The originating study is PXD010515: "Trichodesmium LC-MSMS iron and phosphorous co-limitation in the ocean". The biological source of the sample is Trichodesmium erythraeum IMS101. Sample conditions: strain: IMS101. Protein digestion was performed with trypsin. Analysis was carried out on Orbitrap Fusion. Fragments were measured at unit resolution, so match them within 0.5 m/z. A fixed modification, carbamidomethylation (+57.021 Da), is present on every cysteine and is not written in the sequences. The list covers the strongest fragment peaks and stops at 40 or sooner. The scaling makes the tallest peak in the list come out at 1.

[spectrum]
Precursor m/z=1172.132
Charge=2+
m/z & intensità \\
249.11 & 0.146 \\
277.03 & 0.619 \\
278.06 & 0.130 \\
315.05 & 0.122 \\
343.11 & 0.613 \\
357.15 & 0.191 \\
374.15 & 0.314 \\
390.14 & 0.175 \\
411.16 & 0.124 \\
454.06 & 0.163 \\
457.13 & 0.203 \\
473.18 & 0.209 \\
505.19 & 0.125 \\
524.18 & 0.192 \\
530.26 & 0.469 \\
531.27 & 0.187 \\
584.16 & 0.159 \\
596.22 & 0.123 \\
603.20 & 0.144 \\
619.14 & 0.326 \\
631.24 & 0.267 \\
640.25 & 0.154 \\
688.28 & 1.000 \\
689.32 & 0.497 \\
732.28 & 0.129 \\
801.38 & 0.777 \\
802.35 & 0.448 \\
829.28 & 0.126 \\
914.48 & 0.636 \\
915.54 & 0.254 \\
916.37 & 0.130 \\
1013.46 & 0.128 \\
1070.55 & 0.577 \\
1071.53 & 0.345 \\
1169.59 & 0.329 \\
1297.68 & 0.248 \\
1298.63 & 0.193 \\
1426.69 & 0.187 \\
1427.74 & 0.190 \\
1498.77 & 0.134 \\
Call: FEINDLNAEQVGVIIGTGVGGIK
Reliability: 0.99
Modifications: none | Chemical formula: C104H171N27O34 | Monoisotopic mass: 2342.2482 Da | Backbone bonds with an ion: 16 of 22 | Taxon: Trichodesmium erythraeum | Observed mass: 2342.249 Da
Fragment annotation: 249.11 a2 | 277.03 b2 | 357.15 y4-NH3 | 374.15 y4 | 390.14 b3 | 473.18 y5 | 530.26 y6 | 531.27 y6 M+1 | 619.14 b5 | 631.24 y7 | 640.25 y14-H2O(2+) | 688.28 y8 | 689.32 y8 M+1 | 732.28 b6 | 801.38 y9 | 802.35 y9 M+1 | 829.28 b7-NH3 | 914.48 y10 | 915.54 y10 M+1 | 1013.46 y11 | 1070.55 y12 | 1071.53 y12 M+1 | 1169.59 y13 | 1297.68 y14 | 1298.63 y14 M+1 | 1426.69 y15 | 1427.74 y15 M+1